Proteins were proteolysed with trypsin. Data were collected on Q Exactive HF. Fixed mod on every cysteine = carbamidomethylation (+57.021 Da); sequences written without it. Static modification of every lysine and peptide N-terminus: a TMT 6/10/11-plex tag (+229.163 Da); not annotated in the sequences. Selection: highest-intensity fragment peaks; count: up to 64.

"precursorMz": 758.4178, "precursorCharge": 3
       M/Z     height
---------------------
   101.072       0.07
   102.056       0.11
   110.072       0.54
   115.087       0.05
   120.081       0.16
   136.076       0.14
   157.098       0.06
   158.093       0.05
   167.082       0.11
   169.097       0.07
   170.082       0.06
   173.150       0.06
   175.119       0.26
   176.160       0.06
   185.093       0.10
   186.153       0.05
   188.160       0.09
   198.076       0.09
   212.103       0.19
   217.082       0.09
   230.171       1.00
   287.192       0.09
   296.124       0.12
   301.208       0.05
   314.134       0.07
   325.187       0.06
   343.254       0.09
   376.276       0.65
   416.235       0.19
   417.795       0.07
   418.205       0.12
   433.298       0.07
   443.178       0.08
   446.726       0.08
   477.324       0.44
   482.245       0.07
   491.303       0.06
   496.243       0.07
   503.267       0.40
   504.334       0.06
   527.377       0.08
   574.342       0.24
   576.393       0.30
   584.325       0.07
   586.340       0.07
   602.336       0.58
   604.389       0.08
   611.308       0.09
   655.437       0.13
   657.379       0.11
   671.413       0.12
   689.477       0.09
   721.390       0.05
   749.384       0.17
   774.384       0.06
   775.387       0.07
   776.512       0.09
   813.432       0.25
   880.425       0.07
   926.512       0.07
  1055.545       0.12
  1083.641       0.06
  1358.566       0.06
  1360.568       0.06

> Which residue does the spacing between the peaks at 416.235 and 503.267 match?
With a residue mass of 87.032, serine (S) matches the gap of 87.032.

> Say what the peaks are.
immonium E 102.056, cleaved tag 230.171, internal-EPS-H2O 296.124, b1 301.208, internal-EPS 314.134, internal-PNL 325.187, y1 376.276, b2 416.235, internal-EPSE 443.178, y2 477.324, b3 503.267, a4 574.342, y3 576.393, b4-H2O 584.325, b4 602.336, y4 689.477, y5 776.512, b6 813.432, b7 926.512

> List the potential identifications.
  ADSVPNLEPSEESLVTK, 0.99